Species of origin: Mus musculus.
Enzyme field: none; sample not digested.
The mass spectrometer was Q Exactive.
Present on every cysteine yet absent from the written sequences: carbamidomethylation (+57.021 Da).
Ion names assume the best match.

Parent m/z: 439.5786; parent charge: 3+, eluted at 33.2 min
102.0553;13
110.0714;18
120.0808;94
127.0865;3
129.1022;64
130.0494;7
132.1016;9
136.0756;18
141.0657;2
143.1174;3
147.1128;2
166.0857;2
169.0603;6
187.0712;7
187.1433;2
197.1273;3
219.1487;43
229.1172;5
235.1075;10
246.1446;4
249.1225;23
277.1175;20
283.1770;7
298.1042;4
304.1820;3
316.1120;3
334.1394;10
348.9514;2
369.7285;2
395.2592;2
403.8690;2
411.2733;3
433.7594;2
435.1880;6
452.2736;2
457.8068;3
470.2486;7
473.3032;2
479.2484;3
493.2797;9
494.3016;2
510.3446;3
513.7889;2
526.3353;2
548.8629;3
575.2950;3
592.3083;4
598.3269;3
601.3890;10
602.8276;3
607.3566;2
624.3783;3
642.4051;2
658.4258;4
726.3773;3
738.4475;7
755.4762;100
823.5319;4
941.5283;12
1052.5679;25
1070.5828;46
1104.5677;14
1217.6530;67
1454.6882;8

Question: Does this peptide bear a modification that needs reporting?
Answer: Modifications to report: none.

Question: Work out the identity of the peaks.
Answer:
| m/z | ion |
|---|---|
| 132.1016 | y1 +L |
| 246.1446 | y2 +N |
| 473.3032 | y4 +KV |
| 658.4258 | y6 +GK |
| 755.4762 | y7 +P |
| 1070.5828 | y10 +EGE |
| 1217.6530 | y11 +F |
| 229.1172 | y2-17 |
| 738.4475 | y7-17 |
| 369.7285 | y7-17(2+) |
| 433.7594 | y8-18(2+) |
| 1052.5679 | y10-18 |
| 219.1487 | a2 |
| 169.0603 | internal EG-18 |
| 187.0712 | internal EG |
| 249.1225 | internal FE-28 |
| 277.1175 | internal FE |
| 283.1770 | internal PGK |
| 298.1042 | internal EGE-18 |
| 316.1120 | internal EGE |
| 334.1394 | internal FEG |
| 411.2733 | internal PGKK |
| 624.3783 | internal PGKKVN |
| 102.0553 | immonium E |
| 120.0808 | immonium F |

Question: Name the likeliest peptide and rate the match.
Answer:
* VFEGEPGKKVNL: almost certain, 99%

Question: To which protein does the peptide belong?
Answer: Peroxiredoxin-5, mitochondrial (Prdx5, P99029), residues 63 to 74.